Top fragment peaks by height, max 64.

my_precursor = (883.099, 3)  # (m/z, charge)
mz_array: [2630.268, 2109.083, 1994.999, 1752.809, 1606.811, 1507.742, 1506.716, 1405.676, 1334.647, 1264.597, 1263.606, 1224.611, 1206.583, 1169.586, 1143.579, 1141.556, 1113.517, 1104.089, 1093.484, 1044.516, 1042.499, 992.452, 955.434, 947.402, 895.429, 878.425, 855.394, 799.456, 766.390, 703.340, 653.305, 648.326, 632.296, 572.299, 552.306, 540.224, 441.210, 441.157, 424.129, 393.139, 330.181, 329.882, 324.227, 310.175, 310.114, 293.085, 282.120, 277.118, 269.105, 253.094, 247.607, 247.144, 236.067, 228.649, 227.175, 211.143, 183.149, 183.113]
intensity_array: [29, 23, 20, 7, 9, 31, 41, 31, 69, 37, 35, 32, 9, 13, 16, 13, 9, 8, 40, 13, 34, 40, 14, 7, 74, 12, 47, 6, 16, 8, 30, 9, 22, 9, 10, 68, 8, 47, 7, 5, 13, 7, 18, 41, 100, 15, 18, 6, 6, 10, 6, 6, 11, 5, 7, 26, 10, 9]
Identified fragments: y2 (310.175), y4 (552.306), y7 (855.394), y8 (992.452), y9 (1093.484), y10 (1206.583), y11 (1263.606), y11²⁺ (632.296), y12 (1334.647), y13 (1405.676), y13²⁺ (703.340), y14 (1506.716), y18 (1994.999), y20²⁺ (1104.089), b2 (310.114), b3 (441.157), b4 (540.224), b5 (653.305), b6 (766.390), b7 (895.429), b8 (1042.499), b9 (1141.556), b21²⁺ (1169.586), b10-H2O (1224.611), b11-H2O²⁺ (648.326), a2 (282.120), LL internal (227.175), FV internal (247.144), HM internal (269.105), EF internal (277.118)
Likeliest peptide: D(+57.02)HMVLLEFVTAAGITHGMDELYK (prob. 30%) / DH(+57.02)MVLLEFVTAAGITHGMDELYK (prob. 25%) / (+57.02)-DHMVLLEFVTAAGITHGMDELYK (prob. 15%)

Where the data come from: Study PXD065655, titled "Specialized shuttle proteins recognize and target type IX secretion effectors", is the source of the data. Sample origin: Flavobacterium johnsoniae. Recorded for this sample: strain: CJ1827 (streptomycin-resistant derivative of ATCC 17061); material: cell lysate; medium: Casitone Yeast Extract (CYE); extract: anti-GFP co-immunoprecipitation after DSSO cross-linking. The protease used was trypsin. These spectra were measured on Q Exactive Plus. Where isotope peaks gave a fragment's charge, it was converted to its singly charged m/z.